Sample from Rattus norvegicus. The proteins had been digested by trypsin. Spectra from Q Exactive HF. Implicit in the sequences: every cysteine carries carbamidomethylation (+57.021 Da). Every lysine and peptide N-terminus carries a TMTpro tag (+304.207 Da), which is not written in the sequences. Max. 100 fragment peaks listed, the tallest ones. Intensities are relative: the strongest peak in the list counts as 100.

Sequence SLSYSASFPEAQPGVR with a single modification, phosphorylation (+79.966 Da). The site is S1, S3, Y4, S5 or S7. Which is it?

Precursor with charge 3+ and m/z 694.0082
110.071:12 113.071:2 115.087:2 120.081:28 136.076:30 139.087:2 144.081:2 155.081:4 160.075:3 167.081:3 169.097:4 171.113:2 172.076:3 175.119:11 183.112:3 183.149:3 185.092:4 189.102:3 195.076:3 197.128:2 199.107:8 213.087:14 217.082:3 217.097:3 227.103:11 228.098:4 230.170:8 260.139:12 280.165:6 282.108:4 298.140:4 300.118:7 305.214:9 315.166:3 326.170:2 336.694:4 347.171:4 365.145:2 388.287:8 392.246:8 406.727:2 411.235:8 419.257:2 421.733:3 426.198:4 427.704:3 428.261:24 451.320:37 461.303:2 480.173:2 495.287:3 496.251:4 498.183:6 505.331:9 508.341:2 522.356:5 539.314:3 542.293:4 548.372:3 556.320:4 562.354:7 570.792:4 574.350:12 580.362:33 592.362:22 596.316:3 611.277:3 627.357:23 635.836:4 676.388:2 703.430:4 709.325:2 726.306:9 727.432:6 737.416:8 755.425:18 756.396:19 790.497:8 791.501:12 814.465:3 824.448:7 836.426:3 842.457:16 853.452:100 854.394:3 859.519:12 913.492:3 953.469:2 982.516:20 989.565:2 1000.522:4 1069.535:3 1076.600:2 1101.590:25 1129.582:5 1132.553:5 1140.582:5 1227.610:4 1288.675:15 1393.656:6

It is S7, and not S5, that fits b5 at 842.457 and b6 at 913.492. Evidence: b4 at 755.425, b5 at 842.457 and b6 at 913.492. Fits S7. Does not fit Y4. Compatible with b3 at 592.362, b4 at 755.425 and b5 at 842.457: S7. Not compatible: S3. The answer is S7, corresponding to SLSYSAS(ph)FPEAQPGVR.

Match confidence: 99%
Peak labels:
  175.119 y1
  428.261 y4
  556.320 y5
  627.357 y6
  756.396 y7
  853.452 y8
  1000.522 y9
  392.246 b1
  505.331 b2
  592.362 b3
  755.425 b4
  842.457 b5
  913.492 b6
  411.235 y4-NH3
  836.426 y8-NH3
  1069.535 y10-H3PO4
  1140.582 y11-H3PO4
  570.792 y11-H3PO4 2+
  1227.610 y12-H3PO4
  574.350 b3-H2O
  737.416 b4-H2O
  824.448 b5-H2O
  982.516 b7-H3PO4
  1129.582 b8-H3PO4
  727.432 a4
  814.465 a5
  155.081 int PG
  199.107 int PE-CO
  227.103 int PE
  298.140 int PEA
  426.198 int PEAQ
  120.081 immonium F
  136.076 immonium Y
  305.214 cleaved tag